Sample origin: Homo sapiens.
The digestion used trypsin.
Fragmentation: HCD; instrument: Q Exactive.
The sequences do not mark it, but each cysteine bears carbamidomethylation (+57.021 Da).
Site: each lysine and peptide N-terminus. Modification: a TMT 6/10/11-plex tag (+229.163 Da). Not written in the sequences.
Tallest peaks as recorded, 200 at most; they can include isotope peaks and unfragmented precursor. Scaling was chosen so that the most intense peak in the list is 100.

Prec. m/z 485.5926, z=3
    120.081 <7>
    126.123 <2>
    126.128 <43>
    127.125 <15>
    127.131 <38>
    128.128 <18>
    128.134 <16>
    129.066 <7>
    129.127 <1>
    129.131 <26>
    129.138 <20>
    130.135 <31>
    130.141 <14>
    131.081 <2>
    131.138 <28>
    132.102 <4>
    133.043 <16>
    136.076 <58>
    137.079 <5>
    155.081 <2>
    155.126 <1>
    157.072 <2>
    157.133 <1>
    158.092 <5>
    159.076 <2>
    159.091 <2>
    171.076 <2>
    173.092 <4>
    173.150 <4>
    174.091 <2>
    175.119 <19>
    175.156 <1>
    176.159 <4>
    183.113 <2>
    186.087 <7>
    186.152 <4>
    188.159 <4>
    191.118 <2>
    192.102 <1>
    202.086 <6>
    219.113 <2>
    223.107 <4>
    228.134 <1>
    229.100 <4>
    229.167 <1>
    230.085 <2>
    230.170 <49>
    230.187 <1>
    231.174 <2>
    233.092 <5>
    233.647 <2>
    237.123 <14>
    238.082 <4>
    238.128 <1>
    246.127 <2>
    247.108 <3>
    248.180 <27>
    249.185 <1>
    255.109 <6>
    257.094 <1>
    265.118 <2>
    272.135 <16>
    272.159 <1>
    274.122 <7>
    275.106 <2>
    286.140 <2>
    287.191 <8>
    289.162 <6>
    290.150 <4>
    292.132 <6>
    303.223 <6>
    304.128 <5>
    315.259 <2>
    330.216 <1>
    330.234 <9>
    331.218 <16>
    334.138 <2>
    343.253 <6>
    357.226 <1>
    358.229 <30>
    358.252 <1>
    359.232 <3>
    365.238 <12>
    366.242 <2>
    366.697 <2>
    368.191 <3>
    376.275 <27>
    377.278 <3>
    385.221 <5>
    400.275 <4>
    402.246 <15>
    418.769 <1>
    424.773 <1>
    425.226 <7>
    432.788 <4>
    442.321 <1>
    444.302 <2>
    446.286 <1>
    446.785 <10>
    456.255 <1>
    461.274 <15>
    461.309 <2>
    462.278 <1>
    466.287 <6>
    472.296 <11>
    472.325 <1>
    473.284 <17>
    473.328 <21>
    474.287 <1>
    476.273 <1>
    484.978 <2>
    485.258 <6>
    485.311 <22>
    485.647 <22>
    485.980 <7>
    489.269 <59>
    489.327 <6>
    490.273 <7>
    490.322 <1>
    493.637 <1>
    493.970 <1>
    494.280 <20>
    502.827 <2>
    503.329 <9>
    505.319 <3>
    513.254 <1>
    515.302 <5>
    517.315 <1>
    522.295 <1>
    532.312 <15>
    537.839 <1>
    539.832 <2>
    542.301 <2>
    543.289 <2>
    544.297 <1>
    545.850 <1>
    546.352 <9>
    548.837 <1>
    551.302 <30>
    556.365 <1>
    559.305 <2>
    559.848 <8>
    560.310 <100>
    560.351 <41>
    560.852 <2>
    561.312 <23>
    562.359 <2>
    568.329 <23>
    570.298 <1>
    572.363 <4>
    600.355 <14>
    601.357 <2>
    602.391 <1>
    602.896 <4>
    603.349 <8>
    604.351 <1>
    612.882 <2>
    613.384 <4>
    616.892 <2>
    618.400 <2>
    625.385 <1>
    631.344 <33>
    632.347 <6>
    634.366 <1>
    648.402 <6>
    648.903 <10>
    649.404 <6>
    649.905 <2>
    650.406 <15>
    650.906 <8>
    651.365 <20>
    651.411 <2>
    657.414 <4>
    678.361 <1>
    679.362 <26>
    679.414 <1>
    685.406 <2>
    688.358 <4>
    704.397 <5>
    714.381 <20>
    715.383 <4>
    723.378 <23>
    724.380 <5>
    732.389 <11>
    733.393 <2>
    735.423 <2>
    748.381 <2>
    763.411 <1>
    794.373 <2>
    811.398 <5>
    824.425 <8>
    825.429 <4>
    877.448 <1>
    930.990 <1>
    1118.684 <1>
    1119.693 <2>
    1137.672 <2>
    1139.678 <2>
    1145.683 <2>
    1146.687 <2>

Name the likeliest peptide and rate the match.
1. GAMAATYSALNR - very strong, 99%

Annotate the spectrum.
126.123 is reporter | 126.128 is reporter | 127.125 is reporter | 127.131 is reporter | 128.128 is reporter | 128.134 is reporter | 129.127 is reporter | 129.131 is reporter | 129.138 is reporter | 130.135 is reporter | 130.141 is reporter | 131.081 is int. SA-CO | 131.138 is reporter | 136.076 is imm Y | 137.079 is imm Y+i | 155.081 is int. AT-H2O | 158.092 is y1-NH3 | 159.076 is int. SA | 173.092 is int. AT | 175.119 is y1 | 228.134 is int. LN | 230.170 is intact tag | 231.174 is intact tag+i | 237.123 is int. TY-CO | 238.128 is int. TY-CO+i | 247.108 is int. TY-H2O | 265.118 is int. TY | 272.135 is y2-NH3 | 272.159 is int. SAL | 274.122 is int. AMA | 287.191 is b1 | 289.162 is y2 | 330.234 is a2 | 358.229 is b2 | 359.232 is b2+i | 385.221 is y3-NH3 | 402.246 is y3 | 456.255 is y4-NH3 | 461.274 is a3 | 462.278 is a3+i | 473.284 is y4 | 474.287 is y4+i | 489.269 is b3 | 490.273 is b3+i | 532.312 is a4 | 542.301 is b4-H2O | 543.289 is y5-NH3 | 544.297 is y5-NH3+i | 560.310 is b4 | 561.312 is b4+i | 603.349 is a5 | 604.351 is a5+i | 631.344 is b5 | 632.347 is b5+i | 704.397 is a6 | 714.381 is b6-H2O | 715.383 is b6-H2O+i | 723.378 is y6 | 724.380 is y6+i | 732.389 is b6 | 733.393 is b6+i | 824.425 is y7 | 825.429 is y7+i | 877.448 is b7-H2O

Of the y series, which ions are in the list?
y1, y2, y3, y4, y6 and y7.

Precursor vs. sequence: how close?
Calculated m/z 485.5923 implies an error of +0.6 ppm.

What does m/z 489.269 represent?
That's b3 at m/z 489.269, in other words the first 3 residues (GAM), charge 1+.